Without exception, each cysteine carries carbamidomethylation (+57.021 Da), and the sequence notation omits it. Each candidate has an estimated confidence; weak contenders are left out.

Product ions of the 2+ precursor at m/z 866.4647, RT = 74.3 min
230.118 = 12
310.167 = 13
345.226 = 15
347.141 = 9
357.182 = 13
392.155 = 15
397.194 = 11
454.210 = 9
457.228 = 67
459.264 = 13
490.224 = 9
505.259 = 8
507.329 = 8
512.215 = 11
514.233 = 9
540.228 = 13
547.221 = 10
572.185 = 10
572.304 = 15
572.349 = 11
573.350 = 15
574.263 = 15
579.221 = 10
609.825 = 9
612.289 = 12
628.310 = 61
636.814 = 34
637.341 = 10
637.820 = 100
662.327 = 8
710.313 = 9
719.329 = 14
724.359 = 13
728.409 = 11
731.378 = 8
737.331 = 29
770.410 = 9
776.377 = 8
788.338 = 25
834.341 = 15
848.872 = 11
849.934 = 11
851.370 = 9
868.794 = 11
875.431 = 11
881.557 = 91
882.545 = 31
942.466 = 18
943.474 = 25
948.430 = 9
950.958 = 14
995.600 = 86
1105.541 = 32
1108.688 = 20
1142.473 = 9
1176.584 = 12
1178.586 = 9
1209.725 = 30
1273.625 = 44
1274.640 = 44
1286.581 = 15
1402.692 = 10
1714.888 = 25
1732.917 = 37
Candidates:
1) YNNMTLNPLVINVAR [99%]
Modifications: none | Chemical formula: C76H126N22O22S | Calculated mass: 1730.9138 Da | Backbone bonds with an ion: 9 of 14 | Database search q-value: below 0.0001 | Precursor neutral mass: 1730.915 Da | Stretches of unproven order: Y1-N3, L9-V10, V13-R15
Annotated peaks: 345.226: y(3), 459.264: y(4), 572.349: y(5), 881.557: y(8), 995.600: y(9), 1108.688: y(10), 1209.725: y(11), 392.155: b(3), 737.331: b(6), 851.370: b(7), 948.430: b(8), 719.329: b(6)-H2O, 834.341: b(7)-NH3, 347.141: internal NMT

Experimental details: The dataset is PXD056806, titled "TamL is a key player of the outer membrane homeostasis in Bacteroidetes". Sample species: Flavobacterium johnsoniae. Sample details: medium: CYE medium. The digest was prepared with trypsin. Acquired on timsTOF Pro.